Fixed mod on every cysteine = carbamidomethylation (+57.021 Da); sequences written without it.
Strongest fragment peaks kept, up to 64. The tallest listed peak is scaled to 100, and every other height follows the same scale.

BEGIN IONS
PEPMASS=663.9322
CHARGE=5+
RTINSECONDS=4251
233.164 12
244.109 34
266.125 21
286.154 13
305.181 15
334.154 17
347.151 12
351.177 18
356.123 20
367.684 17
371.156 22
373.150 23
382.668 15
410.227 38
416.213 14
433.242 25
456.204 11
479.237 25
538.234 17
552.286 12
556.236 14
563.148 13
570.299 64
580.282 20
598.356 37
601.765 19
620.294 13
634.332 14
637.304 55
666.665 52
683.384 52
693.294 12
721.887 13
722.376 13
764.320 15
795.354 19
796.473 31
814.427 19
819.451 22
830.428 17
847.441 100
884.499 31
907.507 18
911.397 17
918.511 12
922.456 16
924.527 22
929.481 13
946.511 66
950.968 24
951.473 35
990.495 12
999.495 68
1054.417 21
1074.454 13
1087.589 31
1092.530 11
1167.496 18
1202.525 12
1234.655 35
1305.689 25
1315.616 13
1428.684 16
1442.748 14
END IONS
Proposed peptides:
- VNHQTGPIVWGEPGTN[Deamidated]GQHAFYQLIHQGTK (prob. 0.95)
Chemical formula: C149H219N43O44
Mass error: +0.8 ppm
Explained intensity: 71%
Backbone bonds with an ion: 22 of 29
Precursor neutral mass: 3314.625 Da
Stretches of unproven order: V1-H3, G11-E12, T15-N16, G17-Q18, G28-K30
Peak assignments: 244.109 internal WG, 266.125 internal HQ, 286.154 internal VW, 305.181 y3, 334.154 b3-NH3, 351.177 b3, 367.684 b7++, 371.156 internal PGTN[Deamidated], 373.150 internal WGE, 416.213 y4-NH3, 433.242 y4, 479.237 b4, 552.286 y5-H2O, 556.236 internal PGTN[Deamidated]GQ, 570.299 y5, 580.282 b5, 637.304 b6, 666.665 y18+++, 683.384 y6, 721.887 y12++, 796.473 y7, 814.427 y14++, 819.451 a8, 847.441 b8, 907.507 y8-NH3, 918.511 a9, 922.456 y16++, 924.527 y8, 929.481 b9-NH3, 946.511 b9, 950.968 y17++, 951.473 y17++ isotope, 990.495 y18-H2O++, 999.495 y18++, 1087.589 y9, 1092.530 y20++, 1234.655 y10, 1305.689 y11, 1442.748 y12

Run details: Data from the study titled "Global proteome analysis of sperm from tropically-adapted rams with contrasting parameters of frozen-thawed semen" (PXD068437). Species of origin: Ovis aries. Experimental condition: strain: hair sheep. Proteins were digested with trypsin. Measurements were performed with Q Exactive Plus as the instrument.